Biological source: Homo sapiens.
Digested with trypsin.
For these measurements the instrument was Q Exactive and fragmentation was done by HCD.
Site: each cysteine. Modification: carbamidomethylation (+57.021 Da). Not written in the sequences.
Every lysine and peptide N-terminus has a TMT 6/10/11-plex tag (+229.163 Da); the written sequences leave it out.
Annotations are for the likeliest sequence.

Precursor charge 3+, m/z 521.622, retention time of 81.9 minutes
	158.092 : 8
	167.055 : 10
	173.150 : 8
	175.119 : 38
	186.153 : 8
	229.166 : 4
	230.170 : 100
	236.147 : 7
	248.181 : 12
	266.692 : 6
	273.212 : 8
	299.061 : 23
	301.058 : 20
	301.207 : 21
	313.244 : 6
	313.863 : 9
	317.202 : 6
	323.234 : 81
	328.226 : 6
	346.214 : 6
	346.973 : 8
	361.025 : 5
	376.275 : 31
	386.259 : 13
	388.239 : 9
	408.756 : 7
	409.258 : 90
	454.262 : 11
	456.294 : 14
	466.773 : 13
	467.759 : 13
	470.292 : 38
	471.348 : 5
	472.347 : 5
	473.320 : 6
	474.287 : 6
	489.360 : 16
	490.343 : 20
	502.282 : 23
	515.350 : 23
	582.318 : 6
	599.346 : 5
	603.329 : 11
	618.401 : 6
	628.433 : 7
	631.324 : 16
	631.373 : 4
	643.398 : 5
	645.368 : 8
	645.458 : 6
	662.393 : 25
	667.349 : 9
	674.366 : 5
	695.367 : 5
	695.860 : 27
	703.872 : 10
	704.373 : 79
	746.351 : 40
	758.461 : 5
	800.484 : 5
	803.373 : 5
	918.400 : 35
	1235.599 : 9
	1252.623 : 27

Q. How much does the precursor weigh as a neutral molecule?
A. In daltons, 1561.844, from (m/z − 1.00728) × 3.

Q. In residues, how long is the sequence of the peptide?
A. A total of 10 residues.

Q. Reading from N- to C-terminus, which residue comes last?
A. Residue: arginine (R).

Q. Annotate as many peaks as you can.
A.
y1-NH3	158.09
y1	175.12
intact tag	230.17
y2++	266.69
a1	273.21
b1	301.21
y3++	323.23
b2	388.24
y5++	409.26
y6++	466.77
a3	474.29
b3	502.28
y2-NH3	515.35
a4	603.33
y3-NH3	628.43
b4	631.32
GDIK internal	643.40
y3	645.46
b5	746.35
y5-NH3	800.48
b6	803.37
b7	918.40

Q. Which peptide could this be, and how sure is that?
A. ASNEDGDIKR [secure]